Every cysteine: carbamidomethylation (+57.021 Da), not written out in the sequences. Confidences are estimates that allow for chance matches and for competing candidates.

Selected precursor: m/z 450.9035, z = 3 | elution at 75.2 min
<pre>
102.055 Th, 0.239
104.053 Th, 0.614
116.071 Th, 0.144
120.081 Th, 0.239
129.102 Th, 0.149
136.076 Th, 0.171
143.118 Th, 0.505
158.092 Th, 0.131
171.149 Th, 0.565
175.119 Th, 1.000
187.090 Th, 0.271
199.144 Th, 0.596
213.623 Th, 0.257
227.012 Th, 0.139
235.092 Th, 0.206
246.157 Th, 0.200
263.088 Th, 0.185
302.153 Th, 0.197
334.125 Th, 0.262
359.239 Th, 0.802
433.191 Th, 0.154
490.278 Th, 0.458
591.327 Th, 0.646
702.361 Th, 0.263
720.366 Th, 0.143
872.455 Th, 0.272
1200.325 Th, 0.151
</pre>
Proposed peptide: VVMMAVETMIAR 99%
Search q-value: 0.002 | Protein: Acyl-CoA dehydrogenase domain-containing protein (HYPDE_23628, N0B796) | Position in protein: 462-473 | Precursor neutral mass: 1349.689 Da | Order not shown by the fragments: M3-V6
Marked peaks: 102.06 = imm. E; 104.05 = imm. M; 158.09 = y1-NH3; 171.15 = a2; 175.12 = y1; 199.14 = b2; 235.09 = int. MM-CO; 246.16 = y2; 263.09 = int. MM; 302.15 = int. MAV; 334.13 = int. MMA; 359.24 = y3; 433.19 = int. VMMA; 490.28 = y4; 591.33 = y5; 702.36 = y6-H2O; 720.37 = y6; 872.46 = y8-H2O

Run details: The specimen is from Hyphomicrobium sp. MC8b. Differential label-free shotgun proteomics of the unsequenced dichloromethane-degrading bacterium Hyphomicrobium sp. MC8b grown with dichloromethane or methanol as sole carbon source (five biological replicates each in the study), searched against a pan-proteome database of 13 Hyphomicrobium genomes. The aim was to identify proteins needed for dichloromethane degradation, notably the DcmA dehalogenase. Cell pellets lysed in LDS buffer with bead beating; short SDS-PAGE, single gel band in-gel trypsin digestion; nanoLC C18 90-min gradient on Q Exactive HF, Top20 data-dependent HCD, label-free quantification. Sample conditions: strain: MC8b; material: cells; medium: mineral minimal medium; time: exponential phase; genome: PRJEB40967. The proteins were cleaved with trypsin. Acquisition was done on Q Exactive HF.